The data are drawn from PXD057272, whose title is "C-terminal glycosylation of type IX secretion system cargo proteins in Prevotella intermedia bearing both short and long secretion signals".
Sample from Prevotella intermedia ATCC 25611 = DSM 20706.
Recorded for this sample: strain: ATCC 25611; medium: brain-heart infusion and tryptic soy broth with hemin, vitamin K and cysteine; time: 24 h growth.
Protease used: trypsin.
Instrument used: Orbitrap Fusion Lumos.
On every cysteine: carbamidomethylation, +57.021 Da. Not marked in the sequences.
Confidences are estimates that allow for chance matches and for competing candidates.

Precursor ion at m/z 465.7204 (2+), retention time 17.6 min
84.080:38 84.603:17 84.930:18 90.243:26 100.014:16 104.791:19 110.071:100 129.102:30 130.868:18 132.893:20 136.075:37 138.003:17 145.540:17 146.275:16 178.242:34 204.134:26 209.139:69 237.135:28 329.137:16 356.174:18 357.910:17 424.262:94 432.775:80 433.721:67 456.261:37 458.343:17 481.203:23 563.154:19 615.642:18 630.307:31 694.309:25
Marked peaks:
- 84.080: K-NH3 immonium
- 110.071: H immonium
- 129.102: y1-H2O+
- 204.134: y2+
- 209.139: a2+
- 237.135: b2+
- 433.721: precursor-CH4SO++
- 481.203: b4+
- 630.307: y6-CH4SO+
- 694.309: y6+
Peptide matches:
1) HVDEVM[+15.9949]GK - 90%
Modifications: oxidation on M6
Chemical formula: C38H63N11O14S
Calculated mass: 929.4277 Da
Intensity explained: 43%
Bond coverage: 3 of 7
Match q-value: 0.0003
Order taken from the database: H1-V2, D3-E4, V5-M6, G7-K8